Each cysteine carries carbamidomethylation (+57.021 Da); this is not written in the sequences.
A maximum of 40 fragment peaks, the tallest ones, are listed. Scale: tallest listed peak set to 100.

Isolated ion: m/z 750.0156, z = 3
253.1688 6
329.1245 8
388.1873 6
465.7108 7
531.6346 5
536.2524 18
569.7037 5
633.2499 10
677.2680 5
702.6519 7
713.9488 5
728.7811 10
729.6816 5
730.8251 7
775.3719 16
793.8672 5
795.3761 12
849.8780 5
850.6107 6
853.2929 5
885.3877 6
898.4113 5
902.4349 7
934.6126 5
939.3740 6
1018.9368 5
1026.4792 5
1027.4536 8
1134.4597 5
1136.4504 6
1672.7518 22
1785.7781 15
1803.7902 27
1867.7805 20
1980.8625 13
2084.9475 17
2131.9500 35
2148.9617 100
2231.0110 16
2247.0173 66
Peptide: VPAIMMNM[Oxidation]DDVLQTHHDHK, low; alternatively VPAIMM[Oxidation]NMDDVLQTHHDHK, very low; alternatively VPAIM[Oxidation]MNMDDVLQTHHDHK, very low
Too few site-determining ions to place the modification firmly.
Source protein: Thyroxine-binding globulin (LOC116062600, A0A8D0AEU3) | Protein positions: 253-271
Fragment matches (first sequence):
253.1688 6 none
329.1245 8 none
388.1873 6 none
465.7108 7 none
531.6346 5 none
536.2524 18 y4
569.7037 5 none
633.2499 10 none
677.2680 5 none
702.6519 7 none
713.9488 5 none
728.7811 10 none
729.6816 5 none
730.8251 7 none
775.3719 16 none
793.8672 5 none
795.3761 12 none
849.8780 5 none
850.6107 6 none
853.2929 5 none
885.3877 6 y7-17
898.4113 5 none
902.4349 7 none
934.6126 5 none
939.3740 6 none
1018.9368 5 none
1026.4792 5 none
1027.4536 8 none
1134.4597 5 b10
1136.4504 6 none
1672.7518 22 y14-64
1785.7781 15 none
1803.7902 27 y15-64
1867.7805 20 y15
1980.8625 13 y16
2084.9475 17 y18-64
2131.9500 35 y18-17
2148.9617 100 y18
2231.0110 16 none
2247.0173 66 none

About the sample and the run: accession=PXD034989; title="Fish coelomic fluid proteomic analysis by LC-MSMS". The proteins underwent trypsin digestion. The peptides were measured on timsTOF Pro.